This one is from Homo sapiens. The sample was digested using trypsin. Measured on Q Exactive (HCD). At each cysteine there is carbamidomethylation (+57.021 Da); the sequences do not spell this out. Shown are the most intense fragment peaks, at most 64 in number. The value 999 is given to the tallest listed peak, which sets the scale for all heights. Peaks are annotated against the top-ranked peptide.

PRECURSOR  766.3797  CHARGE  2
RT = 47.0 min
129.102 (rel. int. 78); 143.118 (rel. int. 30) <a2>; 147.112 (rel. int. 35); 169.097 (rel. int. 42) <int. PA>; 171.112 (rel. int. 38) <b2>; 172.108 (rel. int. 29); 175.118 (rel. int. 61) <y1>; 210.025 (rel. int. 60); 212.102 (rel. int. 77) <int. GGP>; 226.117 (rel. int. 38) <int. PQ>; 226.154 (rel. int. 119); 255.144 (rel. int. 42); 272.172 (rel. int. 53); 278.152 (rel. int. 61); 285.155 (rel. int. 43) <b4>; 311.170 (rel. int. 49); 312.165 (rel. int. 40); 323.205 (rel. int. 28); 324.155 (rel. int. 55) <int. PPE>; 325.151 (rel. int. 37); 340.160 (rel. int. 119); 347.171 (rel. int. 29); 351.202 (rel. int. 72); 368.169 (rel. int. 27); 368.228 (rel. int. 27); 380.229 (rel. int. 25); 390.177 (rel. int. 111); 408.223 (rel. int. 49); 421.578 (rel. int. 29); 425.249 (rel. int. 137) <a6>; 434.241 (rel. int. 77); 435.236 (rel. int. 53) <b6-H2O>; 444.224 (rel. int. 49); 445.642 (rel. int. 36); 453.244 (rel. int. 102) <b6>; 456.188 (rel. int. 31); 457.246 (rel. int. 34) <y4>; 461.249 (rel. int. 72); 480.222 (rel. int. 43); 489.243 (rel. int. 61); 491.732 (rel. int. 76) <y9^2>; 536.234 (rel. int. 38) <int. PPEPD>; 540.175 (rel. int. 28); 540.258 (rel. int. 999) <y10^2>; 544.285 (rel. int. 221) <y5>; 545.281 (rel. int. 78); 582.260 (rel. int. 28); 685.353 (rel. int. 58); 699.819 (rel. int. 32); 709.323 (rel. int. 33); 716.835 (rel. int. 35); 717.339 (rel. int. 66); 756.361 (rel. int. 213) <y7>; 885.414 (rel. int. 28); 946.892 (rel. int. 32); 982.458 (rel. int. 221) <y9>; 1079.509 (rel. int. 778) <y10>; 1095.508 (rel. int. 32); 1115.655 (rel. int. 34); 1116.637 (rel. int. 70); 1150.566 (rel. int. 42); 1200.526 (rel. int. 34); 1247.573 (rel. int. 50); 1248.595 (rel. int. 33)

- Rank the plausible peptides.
  1) GLGGPAPPEPDSGPQR (high)